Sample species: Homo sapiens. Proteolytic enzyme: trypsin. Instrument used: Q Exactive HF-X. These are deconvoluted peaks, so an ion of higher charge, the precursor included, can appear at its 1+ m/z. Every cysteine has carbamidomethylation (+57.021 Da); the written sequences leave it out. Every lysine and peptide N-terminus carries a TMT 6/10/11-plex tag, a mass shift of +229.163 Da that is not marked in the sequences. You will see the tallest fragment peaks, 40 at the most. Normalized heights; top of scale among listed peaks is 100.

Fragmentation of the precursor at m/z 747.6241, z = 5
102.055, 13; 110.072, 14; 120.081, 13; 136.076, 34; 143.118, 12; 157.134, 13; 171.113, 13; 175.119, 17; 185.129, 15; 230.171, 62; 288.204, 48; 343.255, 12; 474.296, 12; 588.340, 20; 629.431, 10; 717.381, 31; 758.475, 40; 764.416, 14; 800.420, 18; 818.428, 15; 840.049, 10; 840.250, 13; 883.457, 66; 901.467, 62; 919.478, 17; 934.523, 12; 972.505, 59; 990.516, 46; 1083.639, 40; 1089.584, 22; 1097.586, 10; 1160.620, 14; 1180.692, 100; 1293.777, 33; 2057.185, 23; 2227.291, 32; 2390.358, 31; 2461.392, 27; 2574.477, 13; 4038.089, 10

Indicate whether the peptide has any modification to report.
Negative.

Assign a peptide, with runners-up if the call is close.
LMNETTAVALAYGIYKQDLPPLDEKPR, 99%

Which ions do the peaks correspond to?
Imm-E: 102.055
Imm-Y: 136.076
internal AV-CO: 143.118
internal AL-CO: 157.134
internal AV: 171.113
y1: 175.119
internal AL: 185.129
intact tag: 230.171
b1: 343.255
b2: 474.296
b3: 588.340
y3: 629.431
b4: 717.381
y4: 758.475
internal YKQD: 764.416
b5-H2O: 800.420
b5: 818.428
b6-H2O: 901.467
b6: 919.478
b7-H2O: 972.505
b7: 990.516
y7: 1083.639
b8: 1089.584
b9: 1160.620
y8: 1180.692
y9: 1293.777
y13: 2057.185
y15: 2227.291
y16: 2390.358
y17: 2461.392
y18: 2574.477